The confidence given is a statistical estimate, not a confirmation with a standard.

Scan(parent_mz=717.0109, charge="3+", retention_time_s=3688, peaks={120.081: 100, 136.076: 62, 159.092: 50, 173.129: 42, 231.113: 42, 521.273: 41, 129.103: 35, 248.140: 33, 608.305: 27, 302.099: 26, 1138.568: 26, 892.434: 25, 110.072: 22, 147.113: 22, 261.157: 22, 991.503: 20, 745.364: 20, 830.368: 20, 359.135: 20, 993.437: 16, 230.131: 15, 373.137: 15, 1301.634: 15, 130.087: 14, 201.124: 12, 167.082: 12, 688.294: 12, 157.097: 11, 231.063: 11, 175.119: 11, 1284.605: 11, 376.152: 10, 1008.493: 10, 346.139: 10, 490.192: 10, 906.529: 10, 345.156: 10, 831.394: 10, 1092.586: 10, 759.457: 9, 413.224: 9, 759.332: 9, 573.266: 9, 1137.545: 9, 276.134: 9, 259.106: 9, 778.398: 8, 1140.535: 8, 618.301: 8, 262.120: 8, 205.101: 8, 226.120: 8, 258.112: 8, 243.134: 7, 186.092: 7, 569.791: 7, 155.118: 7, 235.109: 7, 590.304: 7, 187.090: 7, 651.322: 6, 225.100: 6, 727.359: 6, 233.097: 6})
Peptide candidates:
- QFSIDDAAYFVFHSPYNK | fairly confident, 90%
Modifications: none; Molecular formula: C102H137N23O29; Calculated mass: 2147.9953 Da; Precursor error: +7.3 ppm; Backbone bonds with an ion: 10 of 17; Precursor neutral mass: 2148.011 Da; Order not shown by the fragments: Q1-F2, S3-A8, P15-Y16
Fragment annotation: 110.07: imm. H, 120.08: imm. F, 129.10: y1-18, 130.09: y1-17, 136.08: imm. Y, 147.11: y1, 173.13: int. SI-28, 201.12: int. SI, 225.10: int. HS, 231.06: int. DD, 235.11: int. FS, 248.14: a2, 259.11: b2-17, 261.16: y2, 276.13: b2, 302.10: int. DDA, 345.16: b3-18, 346.14: b3-17, 373.14: int. DDAA, 521.27: y4, 569.79: y9(2+), 573.27: b5-18, 608.31: y5, 651.32: y10(2+), 688.29: b6-18, 727.36: y6-18, 745.36: y6, 759.33: b7-18, 830.37: b8-18, 892.43: y7, 991.50: y8, 993.44: b9-18, 1138.57: y9, 1284.61: y10-17, 1301.63: y10

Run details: The digest was prepared with trypsin. The technique used to fragment the peptides was HCD.